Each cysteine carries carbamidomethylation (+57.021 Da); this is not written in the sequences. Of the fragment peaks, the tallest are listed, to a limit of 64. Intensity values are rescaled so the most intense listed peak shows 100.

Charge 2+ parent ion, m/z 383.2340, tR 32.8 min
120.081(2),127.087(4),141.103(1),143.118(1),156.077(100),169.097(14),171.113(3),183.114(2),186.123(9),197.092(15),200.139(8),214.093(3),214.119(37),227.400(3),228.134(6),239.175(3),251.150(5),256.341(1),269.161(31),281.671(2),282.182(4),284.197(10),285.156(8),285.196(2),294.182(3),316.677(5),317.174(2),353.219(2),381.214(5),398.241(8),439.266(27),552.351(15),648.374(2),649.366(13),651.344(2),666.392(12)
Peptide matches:
  VNIGLLH (0.99)
Chemical formula: C35H60N10O9
Calculated mass: 764.4545 Da
Share of listed intensity explained: 83%
Bonds covered: 5 of 6
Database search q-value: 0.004
Taxon: Escherichia coli
Termini: one end was not made by the enzyme
Order not shown by the fragments: G4-L5
Labelled peaks: y1 at 156.08, b2 at 214.12, y2 at 269.16, y4 at 439.27, b2-NH3 at 197.09, y5 at 552.35, y6-NH3 at 649.37, y6 at 666.39, int. IGL at 284.20, a2 at 186.12, int. NI-CO at 200.14, int. NIGL at 398.24, int. NIG at 285.16, int. NI at 228.13, y2-H2O at 251.15, int. IG at 171.11, int. IG-CO at 143.12

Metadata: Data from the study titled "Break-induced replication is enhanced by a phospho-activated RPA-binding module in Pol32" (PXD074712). Species in the dataset: Escherichia coli and Saccharomyces cerevisiae. Sample conditions: material: recombinant Trx-Pol32 RBM (aa 248-264) fusion protein expressed in E. coli; treatment: in vitro kinase reaction with TAP-tagged Cdc5. Proteins were proteolysed with trypsin. Setup: Orbitrap Exploris 480, HCD.